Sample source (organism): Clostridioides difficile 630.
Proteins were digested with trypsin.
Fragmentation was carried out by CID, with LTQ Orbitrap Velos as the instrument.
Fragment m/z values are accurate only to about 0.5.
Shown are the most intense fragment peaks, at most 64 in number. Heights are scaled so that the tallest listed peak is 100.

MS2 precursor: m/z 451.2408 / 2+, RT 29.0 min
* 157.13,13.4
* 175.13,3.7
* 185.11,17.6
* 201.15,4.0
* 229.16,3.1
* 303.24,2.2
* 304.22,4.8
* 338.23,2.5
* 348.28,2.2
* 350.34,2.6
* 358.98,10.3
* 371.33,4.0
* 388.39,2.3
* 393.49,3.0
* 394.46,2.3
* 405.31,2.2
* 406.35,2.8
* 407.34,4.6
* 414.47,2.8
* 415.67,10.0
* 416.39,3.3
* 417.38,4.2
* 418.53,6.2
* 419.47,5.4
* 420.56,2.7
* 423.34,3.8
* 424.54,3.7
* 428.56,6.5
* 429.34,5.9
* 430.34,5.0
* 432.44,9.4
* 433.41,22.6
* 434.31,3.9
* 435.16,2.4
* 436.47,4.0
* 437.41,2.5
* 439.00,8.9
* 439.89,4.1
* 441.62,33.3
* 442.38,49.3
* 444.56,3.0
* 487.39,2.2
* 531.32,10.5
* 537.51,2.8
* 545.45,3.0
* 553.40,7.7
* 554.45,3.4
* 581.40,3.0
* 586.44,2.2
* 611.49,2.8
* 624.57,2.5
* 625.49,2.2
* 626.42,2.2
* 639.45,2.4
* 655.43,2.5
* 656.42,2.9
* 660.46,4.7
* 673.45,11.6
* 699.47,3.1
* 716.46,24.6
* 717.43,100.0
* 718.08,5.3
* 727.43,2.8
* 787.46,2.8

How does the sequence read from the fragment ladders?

Neutral precursor mass: 900.467 Da, from m/z 451.2408 at charge 2+.

From a start of water plus a proton (19.018), the y ions read from the C-terminal end:
y1 175.13: +156.11 = R
y2 304.22: +129.09 = E
y3 417.38: +113.16 = L/I
y4 531.32: +113.94 = N
y5 660.46: +129.14 = E
y6 717.43: +56.97 = G
End of the y ladder to MH+: 184.04 = tentatively A + L/I, or P + S, order unknown

We read the b series from the N-terminus, starting from a proton (1.007):
b2 185.11: +184.10 = tentatively A + L/I, or P + S, order unknown
b? 371.33: +186.22 = tentatively W, or A + D, or E + G, or S + V, order unknown
b? 727.43: +356.10 = a stretch of undetermined residues
Final b -> MH+ less water: 156.03 = R

The steps fix {184.10}GENLER, where a mass stands for residues that they leave open. Mass does not tell L from I, so L stands for either.

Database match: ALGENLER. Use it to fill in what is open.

184.10: AL, 184.121 by calculation
Whole peptide: calculated 900.466 Da, measured 900.467.

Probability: 0.99
Peak labels: [(717.43, "y6"), (442.38, "prec-H2O^2"), (185.11, "b2"), (157.13, "a2 or y1-H2O"), (531.32, "y4"), (415.67, "y7^2"), (304.22, "y2"), (660.46, "y5"), (417.38, "y3"), (371.33, "b4"), (175.13, "y1"), (581.40, "b6-NH3"), (727.43, "b7")]